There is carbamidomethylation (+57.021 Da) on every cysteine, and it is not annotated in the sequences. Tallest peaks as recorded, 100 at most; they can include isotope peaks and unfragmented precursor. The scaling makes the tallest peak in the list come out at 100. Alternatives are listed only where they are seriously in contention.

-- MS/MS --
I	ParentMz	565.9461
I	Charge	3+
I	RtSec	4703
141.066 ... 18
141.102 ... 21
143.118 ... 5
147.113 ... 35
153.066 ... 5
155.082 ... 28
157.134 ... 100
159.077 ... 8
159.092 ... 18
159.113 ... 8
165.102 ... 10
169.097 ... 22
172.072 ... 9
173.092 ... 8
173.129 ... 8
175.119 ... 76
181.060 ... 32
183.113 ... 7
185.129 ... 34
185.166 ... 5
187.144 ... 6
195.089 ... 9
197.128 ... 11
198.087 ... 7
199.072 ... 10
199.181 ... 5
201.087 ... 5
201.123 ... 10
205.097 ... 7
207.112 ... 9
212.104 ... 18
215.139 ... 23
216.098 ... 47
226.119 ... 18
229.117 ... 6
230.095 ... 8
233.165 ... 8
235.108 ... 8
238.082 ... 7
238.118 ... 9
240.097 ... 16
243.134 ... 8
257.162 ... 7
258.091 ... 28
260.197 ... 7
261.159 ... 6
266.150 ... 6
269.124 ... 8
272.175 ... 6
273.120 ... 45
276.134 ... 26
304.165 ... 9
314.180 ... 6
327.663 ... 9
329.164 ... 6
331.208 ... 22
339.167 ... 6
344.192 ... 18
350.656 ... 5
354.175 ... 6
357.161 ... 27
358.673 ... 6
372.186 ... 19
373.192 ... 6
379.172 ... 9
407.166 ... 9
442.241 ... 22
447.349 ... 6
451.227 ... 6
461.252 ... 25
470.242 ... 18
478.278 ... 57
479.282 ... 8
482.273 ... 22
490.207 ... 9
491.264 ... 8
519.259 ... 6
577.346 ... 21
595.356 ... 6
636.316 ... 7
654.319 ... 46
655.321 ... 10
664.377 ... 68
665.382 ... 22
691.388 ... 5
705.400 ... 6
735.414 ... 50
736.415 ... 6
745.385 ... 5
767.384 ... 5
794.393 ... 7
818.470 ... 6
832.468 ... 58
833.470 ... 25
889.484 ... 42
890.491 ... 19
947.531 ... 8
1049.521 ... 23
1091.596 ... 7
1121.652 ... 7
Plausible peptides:
#1 SQGVFQCGPASVFGVR 0.99
Modified residues: only the fixed ones | Molecular formula: C74H114N22O22S | Monoisotopic mass: 1694.8199 Da | Error: -2.0 ppm | Matched intensity: 47% | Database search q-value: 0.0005 | Organism: Equus caballus | Neutral mass: 1694.816 Da | Order not shown by the fragments: S1-Q2, G14-V15
Fragment annotation:
mz,ion
175.119,y1
198.087,b2-H2O
199.072,b2-NH3
216.098,b2
226.119,internal GPA
257.162,y2-NH3
273.120,b3
304.165,internal GVF
314.180,y3-NH3
331.208,y3
344.192,a4
354.175,b4-H2O
372.186,b4
373.192,b4 isotope
461.252,y4-NH3
478.278,y4
479.282,y4 isotope
491.264,a5
519.259,b5
577.346,y5
654.319,y12-NH3 2+
664.377,y6
665.382,y6 isotope
735.414,y7
736.415,y7 isotope
832.468,y8
833.470,y8 isotope
889.484,y9
890.491,y9 isotope
1049.521,y10

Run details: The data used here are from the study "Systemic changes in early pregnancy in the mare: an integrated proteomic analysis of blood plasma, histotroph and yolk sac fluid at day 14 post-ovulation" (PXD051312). Source species: Equus caballus. Protease for the digest: trypsin. Dissociation method: HCD.